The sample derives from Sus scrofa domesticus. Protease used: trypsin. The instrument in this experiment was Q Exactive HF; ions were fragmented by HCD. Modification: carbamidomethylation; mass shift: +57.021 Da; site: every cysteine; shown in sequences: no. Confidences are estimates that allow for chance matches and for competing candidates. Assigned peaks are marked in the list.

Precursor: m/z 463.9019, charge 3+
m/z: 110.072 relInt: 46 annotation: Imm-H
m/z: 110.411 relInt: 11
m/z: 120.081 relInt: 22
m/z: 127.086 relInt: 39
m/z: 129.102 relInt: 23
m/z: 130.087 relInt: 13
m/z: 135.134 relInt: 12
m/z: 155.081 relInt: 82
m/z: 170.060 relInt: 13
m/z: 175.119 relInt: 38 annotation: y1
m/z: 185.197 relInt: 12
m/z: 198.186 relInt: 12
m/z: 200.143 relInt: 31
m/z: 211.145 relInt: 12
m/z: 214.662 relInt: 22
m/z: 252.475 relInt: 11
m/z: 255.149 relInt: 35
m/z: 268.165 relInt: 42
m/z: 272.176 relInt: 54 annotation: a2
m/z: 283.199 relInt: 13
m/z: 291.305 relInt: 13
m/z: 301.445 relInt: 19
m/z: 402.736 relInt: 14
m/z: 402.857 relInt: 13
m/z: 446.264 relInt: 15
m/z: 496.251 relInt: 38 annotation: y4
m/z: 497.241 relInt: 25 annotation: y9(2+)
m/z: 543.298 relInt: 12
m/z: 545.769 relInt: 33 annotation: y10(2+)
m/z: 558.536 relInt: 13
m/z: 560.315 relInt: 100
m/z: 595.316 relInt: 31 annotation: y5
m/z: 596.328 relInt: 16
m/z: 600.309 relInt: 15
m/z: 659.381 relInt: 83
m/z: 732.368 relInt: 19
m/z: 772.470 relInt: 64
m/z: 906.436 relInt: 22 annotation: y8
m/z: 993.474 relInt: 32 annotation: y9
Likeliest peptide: WLPSSSHVTGYR - very strong
Modifications: none | Formula: C63H92N18O18 | Error: +0.1 ppm | Backbone bonds with an ion: 6 of 11 | Observed mass: 1388.684 Da